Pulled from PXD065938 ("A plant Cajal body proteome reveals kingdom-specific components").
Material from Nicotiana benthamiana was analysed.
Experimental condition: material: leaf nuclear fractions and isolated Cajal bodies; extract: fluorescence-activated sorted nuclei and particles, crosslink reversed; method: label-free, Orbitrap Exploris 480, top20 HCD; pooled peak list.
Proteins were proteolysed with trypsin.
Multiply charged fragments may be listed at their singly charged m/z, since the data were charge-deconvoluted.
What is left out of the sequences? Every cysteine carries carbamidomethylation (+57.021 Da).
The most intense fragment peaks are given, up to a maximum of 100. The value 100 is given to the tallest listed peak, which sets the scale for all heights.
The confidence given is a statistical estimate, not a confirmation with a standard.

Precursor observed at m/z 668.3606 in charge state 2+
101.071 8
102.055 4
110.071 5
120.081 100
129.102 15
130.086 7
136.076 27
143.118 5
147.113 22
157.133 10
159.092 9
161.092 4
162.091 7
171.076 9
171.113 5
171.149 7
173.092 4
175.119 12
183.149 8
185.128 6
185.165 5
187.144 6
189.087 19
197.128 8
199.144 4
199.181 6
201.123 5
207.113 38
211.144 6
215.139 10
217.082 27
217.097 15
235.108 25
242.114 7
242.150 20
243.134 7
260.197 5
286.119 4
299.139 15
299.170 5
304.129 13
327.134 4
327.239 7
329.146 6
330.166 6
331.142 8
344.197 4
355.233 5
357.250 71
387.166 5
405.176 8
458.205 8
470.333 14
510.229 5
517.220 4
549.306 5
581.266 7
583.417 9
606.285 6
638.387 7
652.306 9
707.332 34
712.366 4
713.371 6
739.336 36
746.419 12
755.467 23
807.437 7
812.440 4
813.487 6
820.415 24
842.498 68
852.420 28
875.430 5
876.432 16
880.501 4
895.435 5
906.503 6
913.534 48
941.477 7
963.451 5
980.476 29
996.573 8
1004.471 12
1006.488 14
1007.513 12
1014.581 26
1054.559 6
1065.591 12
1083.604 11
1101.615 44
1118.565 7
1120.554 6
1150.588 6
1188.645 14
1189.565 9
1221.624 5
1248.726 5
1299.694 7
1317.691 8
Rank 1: FSSTASGDILPIK (confidence 0.99)
Elemental formula: C60H98N14O20
Calculated monoisotopic mass: 1334.7082 Da
Specificity: one end was not made by the enzyme
Order not shown by the fragments: G7-D8
Fragment ions: 120.081 immonium F | 357.250 y3 | 842.498 y8 | 913.534 y9 | 1101.615 y11 | 207.113 a2 | 1014.581 y10 | 235.108 b2 | 755.467 y7 | 147.113 y1 | 189.087 int. ST | 217.097 b2-H2O | 129.102 y1-H2O | 1188.645 y12 | 470.333 y4 | 304.129 b3-H2O | 1083.604 y11-H2O | 171.076 int. ST-H2O | 583.417 y5 | 996.573 y10-H2O | 405.176 b4-H2O | 183.149 int. LP-CO | 130.086 y1-NH3 | 211.144 int. LP | 260.197 y2 | 161.092 int. ST-CO | 173.092 int. TA